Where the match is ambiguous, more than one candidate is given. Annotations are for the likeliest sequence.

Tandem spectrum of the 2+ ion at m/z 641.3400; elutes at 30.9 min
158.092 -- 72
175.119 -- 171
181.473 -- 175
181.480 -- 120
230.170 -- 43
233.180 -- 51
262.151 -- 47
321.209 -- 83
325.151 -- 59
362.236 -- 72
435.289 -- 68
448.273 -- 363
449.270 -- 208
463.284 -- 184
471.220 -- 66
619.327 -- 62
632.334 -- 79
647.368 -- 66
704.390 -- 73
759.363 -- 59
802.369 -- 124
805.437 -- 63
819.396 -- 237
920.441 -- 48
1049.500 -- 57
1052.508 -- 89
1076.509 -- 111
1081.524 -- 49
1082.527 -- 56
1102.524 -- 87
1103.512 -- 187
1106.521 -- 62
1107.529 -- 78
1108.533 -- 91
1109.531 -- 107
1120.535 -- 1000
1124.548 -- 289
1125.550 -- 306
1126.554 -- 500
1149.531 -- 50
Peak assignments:
y1 +R	175.119
y2 +S	262.151
y8	819.396
y9 +T	920.441
b1 +[TMTpro]-G	362.236
b2 +T	463.284
b4 +PS	647.368
b5 +G	704.390
b6 +T	805.437
y1-NH3	158.092
y8-NH3	802.369
a2	435.289
prec-H2O(2+)	632.334
internal-PSGTQ	471.220
Top candidate: [TMTpro]-GTPSGTQSSR (99%)
PTMs: a TMTpro tag on the N-terminus; Theoretical neutral mass: 1280.6645 Da; Mass error: +0.7 ppm; Matched intensity: 24%; Cleavages seen: 7 of 9; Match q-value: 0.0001; Residues whose order the peaks leave open: P3-S4, Q7-S8

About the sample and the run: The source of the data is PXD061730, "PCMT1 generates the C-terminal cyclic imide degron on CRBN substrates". Species in the dataset: Homo sapiens and Mus musculus. Experimental condition: run type: fraction series; material: hippocampus; tmt channels: wild type and Crbn knockout mice (4 each); fraction: 14. Protein digestion was performed with trypsin. Acquisition: HCD on Orbitrap Eclipse.